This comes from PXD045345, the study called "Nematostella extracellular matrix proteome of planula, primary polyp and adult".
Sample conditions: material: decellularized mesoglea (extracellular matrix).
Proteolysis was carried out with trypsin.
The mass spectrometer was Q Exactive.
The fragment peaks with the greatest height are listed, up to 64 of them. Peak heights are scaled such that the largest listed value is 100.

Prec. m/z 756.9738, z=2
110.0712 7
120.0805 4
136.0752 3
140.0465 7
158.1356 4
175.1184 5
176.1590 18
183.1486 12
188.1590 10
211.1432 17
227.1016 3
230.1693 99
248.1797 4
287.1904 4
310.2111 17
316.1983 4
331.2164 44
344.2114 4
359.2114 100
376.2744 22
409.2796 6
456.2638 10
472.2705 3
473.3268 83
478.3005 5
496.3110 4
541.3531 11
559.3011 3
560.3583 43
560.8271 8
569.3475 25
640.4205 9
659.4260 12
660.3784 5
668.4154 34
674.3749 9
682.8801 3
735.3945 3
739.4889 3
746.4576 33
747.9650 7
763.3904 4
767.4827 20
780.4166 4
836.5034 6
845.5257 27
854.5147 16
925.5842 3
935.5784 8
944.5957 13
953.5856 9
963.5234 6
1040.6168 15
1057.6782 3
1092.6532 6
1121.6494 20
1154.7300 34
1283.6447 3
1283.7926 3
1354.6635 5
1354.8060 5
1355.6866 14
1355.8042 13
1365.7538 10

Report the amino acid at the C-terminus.
K, that is, lysine.

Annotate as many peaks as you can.
376.2744 -> y1, 473.3268 -> y2, 560.3583 -> y3, 659.4260 -> y4, 746.4576 -> y5, 845.5257 -> y6, 944.5957 -> y7, 1057.6782 -> y8, 1154.7300 -> y9, 359.2114 -> b1, 456.2638 -> b2, 569.3475 -> b3, 668.4154 -> b4, 767.4827 -> b5, 854.5147 -> b6, 953.5856 -> b7, 1040.6168 -> b8, 836.5034 -> b6-H2O, 935.5784 -> b7-H2O, 331.2164 -> a1, 541.3531 -> a3, 640.4205 -> a4, 739.4889 -> a5, 925.5842 -> a7, 747.9650 -> prec-H2O^2+, 183.1486 -> internal PI-CO, 211.1432 -> internal PI, 310.2111 -> internal PIV, 409.2796 -> internal PIVV, 496.3110 -> internal PIVVS, 230.1693 -> whole tag

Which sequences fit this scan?
1. (tmt)-EPIVVSVSPK(tmt): 99%

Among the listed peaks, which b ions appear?
b1, b2, b3, b4, b5, b6, b7 and b8.